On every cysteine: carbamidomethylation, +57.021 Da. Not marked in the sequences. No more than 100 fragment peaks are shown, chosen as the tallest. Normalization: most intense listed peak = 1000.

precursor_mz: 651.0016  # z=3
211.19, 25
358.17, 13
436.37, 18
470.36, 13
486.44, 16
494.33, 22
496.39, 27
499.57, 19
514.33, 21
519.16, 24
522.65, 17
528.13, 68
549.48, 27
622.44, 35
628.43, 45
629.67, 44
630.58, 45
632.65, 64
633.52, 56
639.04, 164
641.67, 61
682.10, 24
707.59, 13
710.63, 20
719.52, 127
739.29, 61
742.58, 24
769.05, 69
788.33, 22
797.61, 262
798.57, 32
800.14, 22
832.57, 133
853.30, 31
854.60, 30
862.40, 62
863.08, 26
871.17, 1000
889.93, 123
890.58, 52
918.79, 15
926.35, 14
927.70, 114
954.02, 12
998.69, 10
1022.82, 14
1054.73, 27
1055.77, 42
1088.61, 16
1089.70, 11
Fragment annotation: 211.19 [b(2)]; 494.33 [y(4)]; 514.33 [b(5)]; 549.48 [b(11)²⁺]; 628.43 [b(6)]; 719.52 [y(13)²⁺]; 769.05 [y(14)²⁺]; 797.61 [y(15)²⁺]; 854.60 [y(7)]; 871.17 [y(16)²⁺]; 927.70 [y(17)²⁺]
Interpretation: PLFGVNGSGMHFNVSLFK (99%)
Modifications: none | Molecular formula: C91H135N23O23S | Error: +0.4 ppm | Order taken from the database: G7-H11, F12-V14, S15-K18

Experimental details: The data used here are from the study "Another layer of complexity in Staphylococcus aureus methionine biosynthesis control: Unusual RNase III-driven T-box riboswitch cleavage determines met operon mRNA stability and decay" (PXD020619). Derived from Staphylococcus aureus subsp. aureus str. Newman. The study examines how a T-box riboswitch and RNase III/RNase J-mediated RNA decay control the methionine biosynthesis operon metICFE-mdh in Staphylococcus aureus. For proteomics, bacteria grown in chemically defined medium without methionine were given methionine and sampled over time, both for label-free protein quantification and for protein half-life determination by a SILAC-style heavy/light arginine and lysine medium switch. The sample: strain: Newman; material: cells; medium: chemically defined medium without methionine; treatment: methionine addition after methionine deprivation; dose: 10 mM methionine. Proteins were proteolysed with trypsin. Low-resolution MS/MS; allow 0.5 m/z on fragment masses.